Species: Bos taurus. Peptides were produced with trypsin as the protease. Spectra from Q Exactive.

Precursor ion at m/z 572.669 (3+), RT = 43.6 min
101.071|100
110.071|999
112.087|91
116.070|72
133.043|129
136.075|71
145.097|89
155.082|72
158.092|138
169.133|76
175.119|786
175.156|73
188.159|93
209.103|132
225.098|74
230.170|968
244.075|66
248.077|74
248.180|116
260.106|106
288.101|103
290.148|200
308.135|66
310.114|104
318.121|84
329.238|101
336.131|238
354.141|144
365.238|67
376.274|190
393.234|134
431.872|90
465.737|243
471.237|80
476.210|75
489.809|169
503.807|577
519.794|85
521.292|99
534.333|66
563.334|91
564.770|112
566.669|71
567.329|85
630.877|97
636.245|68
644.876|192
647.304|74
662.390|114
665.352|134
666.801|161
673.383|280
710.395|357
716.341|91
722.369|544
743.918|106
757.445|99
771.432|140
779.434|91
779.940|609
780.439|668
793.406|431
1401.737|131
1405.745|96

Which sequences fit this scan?
1. (+229.16)-YQQK(+229.16)PGQGPVR, 0.99

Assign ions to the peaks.
175.119 is y1 | 710.395 is y7 | 534.333 is y8^2 | 662.390 is y10^2 | 393.234 is b1 | 521.292 is b2 | 503.807 is b4^2 | 644.876 is b7^2 | 673.383 is b8^2 | 158.092 is y1-NH3 | 365.238 is a1 | 566.669 is p-H2O^3 | 101.071 is immonium Q | 112.087 is immonium R-NH3 | 136.075 is immonium Y | 230.170 is whole tag

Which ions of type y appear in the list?
y1, y7, y8 and y10.

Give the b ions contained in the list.
b1, b2, b4, b7 and b8.

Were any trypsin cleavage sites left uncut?
Zero.